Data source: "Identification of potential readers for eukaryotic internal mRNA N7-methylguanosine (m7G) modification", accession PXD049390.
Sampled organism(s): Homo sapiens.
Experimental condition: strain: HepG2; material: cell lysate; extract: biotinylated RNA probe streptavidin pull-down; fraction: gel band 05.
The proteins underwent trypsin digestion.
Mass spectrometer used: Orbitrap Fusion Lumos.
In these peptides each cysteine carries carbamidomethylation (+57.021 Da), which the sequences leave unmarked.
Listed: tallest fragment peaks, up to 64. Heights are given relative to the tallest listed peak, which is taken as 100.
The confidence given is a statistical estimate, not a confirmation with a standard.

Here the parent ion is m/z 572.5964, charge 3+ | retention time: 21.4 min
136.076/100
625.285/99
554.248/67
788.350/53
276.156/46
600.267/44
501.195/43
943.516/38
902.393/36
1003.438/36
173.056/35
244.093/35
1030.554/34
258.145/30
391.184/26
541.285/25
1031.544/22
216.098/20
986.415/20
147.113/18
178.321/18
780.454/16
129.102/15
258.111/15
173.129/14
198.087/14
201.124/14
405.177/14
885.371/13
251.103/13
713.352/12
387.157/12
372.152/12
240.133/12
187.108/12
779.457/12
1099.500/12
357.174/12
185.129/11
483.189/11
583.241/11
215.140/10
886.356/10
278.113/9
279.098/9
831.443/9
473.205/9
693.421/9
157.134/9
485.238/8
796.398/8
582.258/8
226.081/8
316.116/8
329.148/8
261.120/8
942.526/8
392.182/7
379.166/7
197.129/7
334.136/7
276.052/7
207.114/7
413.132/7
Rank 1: DGAQEVLTNYAYDEK
Confidence in the match: 99%
Formula: C74H110N18O29; Error: -0.7 ppm; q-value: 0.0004; Source protein: TATA box-binding protein-associated factor RNA polymerase I subunit A (TAF1A, Q15573); Residues: 254-268; Organism: Homo sapiens; Observed mass: 1714.767 Da; Residues whose order the peaks leave open: D1-G2
Peaks accounted for: {"immonium Y": 136.076, "y5": 625.285, "y4": 554.248, "y6": 788.350, "y2": 276.156, "b6": 600.267, "b5": 501.195, "y7": 902.393, "y8": 1003.438, "b2": 173.056, "b3": 244.093, "y2-H2O": 258.145, "y3": 391.184, "a3": 216.098, "y8-NH3": 986.415, "y1": 147.113, "y1-H2O": 129.102, "int. QE": 258.111, "y7-NH3": 885.371, "int. YD-CO": 251.103, "b7": 713.352, "b4": 372.152, "y9-NH3": 1099.500, "b5-H2O": 483.189, "b6-NH3": 583.241, "int. LT": 215.140, "int. NY": 278.113, "int. YD": 279.098, "b6-H2O": 582.258, "b3-H2O": 226.081, "int. AQE": 329.148, "int. LT-H2O": 197.129}